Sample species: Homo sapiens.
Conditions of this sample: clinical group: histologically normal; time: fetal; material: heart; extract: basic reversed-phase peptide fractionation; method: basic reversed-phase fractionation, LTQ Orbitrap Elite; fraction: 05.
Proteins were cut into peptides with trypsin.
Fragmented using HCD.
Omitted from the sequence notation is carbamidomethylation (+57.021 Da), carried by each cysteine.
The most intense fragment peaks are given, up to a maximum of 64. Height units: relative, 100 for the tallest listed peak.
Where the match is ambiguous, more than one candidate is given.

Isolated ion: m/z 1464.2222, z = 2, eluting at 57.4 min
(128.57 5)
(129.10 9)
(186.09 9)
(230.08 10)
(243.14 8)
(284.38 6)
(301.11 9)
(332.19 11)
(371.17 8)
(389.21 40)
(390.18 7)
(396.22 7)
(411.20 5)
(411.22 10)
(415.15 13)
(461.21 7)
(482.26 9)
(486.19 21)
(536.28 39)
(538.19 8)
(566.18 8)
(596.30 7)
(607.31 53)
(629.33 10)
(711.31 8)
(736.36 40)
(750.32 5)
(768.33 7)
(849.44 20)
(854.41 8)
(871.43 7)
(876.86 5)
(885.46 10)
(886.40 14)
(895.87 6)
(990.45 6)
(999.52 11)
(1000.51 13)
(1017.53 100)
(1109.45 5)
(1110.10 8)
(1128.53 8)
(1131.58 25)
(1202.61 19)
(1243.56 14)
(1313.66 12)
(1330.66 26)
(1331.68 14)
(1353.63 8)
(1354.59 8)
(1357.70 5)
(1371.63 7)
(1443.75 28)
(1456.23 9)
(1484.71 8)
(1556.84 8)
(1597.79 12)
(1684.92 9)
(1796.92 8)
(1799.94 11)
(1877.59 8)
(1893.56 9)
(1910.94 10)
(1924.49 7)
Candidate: DNANANKGTLEDQIIQANPALEAFGNAK
Chance of being right: 0.99
Mods: none | Calculated monoisotopic mass: 2926.4421 Da | Precursor mass error: -4.2 ppm | Explained intensity: 82% | Cleavages seen: 19 of 27 | Organism: Homo sapiens
Assigned peaks: 129.10 is y1-H2O, 186.09 is NA internal, 230.08 is b2, 243.14 is NK internal, 301.11 is b3, 332.19 is y3, 371.17 is NANA internal, 389.21 is y4, 390.18 is AFGN internal, 396.22 is NPAL internal, 411.20 is QANP internal, 411.22 is PALE internal, 415.15 is b4, 482.26 is PALEA internal, 486.19 is b5, 536.28 is y5, 607.31 is y6, 629.33 is PALEAF internal, 711.31 is b7-NH3, 736.36 is y7, 768.33 is b8-NH3, 849.44 is y8, 854.41 is b16-H2O++, 886.40 is b9, 999.52 is y10-H2O, 1000.51 is y10-NH3, 1017.53 is y10, 1128.53 is b11, 1131.58 is y11, 1202.61 is y12, 1243.56 is b12, 1313.66 is y13-NH3, 1330.66 is y13, 1353.63 is b13-H2O, 1354.59 is b13-NH3, 1371.63 is b13, 1443.75 is y14, 1484.71 is b14, 1556.84 is y15, 1597.79 is b15, 1684.92 is y16, 1799.94 is y17, 1910.94 is b18